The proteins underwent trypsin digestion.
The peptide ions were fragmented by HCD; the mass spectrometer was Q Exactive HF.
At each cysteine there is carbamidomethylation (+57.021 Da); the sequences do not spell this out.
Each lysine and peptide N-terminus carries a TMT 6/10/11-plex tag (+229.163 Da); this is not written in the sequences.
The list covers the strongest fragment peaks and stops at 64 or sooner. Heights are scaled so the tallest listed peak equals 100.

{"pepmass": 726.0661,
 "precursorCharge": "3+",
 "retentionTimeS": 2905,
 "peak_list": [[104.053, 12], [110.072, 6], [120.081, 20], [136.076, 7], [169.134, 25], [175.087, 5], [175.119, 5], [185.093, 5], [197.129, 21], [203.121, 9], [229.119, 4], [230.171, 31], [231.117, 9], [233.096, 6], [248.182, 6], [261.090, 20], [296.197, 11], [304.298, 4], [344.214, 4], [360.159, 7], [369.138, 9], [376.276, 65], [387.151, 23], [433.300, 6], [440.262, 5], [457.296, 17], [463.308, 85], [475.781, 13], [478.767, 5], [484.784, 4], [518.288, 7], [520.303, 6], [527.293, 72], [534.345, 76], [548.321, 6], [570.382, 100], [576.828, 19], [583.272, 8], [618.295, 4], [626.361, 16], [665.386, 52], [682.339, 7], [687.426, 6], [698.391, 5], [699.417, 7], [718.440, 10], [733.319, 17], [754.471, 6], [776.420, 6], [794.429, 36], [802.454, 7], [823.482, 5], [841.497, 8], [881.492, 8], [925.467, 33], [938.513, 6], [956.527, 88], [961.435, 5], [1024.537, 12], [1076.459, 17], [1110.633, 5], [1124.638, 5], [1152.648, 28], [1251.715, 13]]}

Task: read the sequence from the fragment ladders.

Precursor record: m/z 726.0661 | charge 3+ | neutral mass 2175.176 Da.

y ladder from the C-terminus, baseline water + proton = 19.018:
y1 376.276: +357.258 = K(+229.16)
y2 463.308: +87.032 = S
y3 534.345: +71.037 = A
y4 665.386: +131.041 = M
y5 794.429: +129.043 = E
y6 925.467: +131.038 = M
y7 1024.537: +99.070 = V
What is left from the last y ion to MH+: 1151.65 = an unassigned stretch

Take a proton (1.007) as the start and read the b series from the N-terminus:
b1 344.214: +343.207 = N with the terminal +229.16
b2 457.296: +113.082 = L/I
b3 570.382: +113.086 = L/I
b5 754.471: +184.089 = a gap that could be P + S
b6 841.497: +87.026 = S
b7 956.527: +115.030 = D
b9 1152.648: +196.121 = a gap that could be P + V
b10 1251.715: +99.067 = V

So far the sequence reads NLL{184.089}SD{196.121}VMEMASK, with masses in place of the unread parts. Leu and Ile weigh the same, so both are written L.

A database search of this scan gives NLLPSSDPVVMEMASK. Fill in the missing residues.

- PS: calculated 184.085, observed 184.089
- PV: calculated 196.121, observed 196.121
Whole peptide: calculated 2175.169 Da, measured 2175.176.

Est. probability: 0.99
Assignments: [(104.053, "imm M"), (169.134, "internal-PV-CO"), (185.093, "internal-PS"), (197.129, "internal-PV"), (203.121, "internal-VM-CO"), (230.171, "intact tag"), (231.117, "internal-VM"), (233.096, "internal-ME-CO"), (261.090, "internal-ME"), (296.197, "internal-PVV"), (344.214, "b1+"), (360.159, "internal-VME"), (376.276, "y1+"), (387.151, "internal-PSSD"), (457.296, "b2+"), (463.308, "y2+"), (534.345, "y3+"), (570.382, "b3+"), (583.272, "internal-PSSDPV"), (665.386, "y4+"), (754.471, "b5+"), (776.420, "y5-H2O+"), (794.429, "y5+"), (823.482, "b6-H2O+"), (841.497, "b6+"), (925.467, "y6+"), (938.513, "b7-H2O+"), (956.527, "b7+"), (1024.537, "y7+"), (1152.648, "b9+"), (1251.715, "b10+")]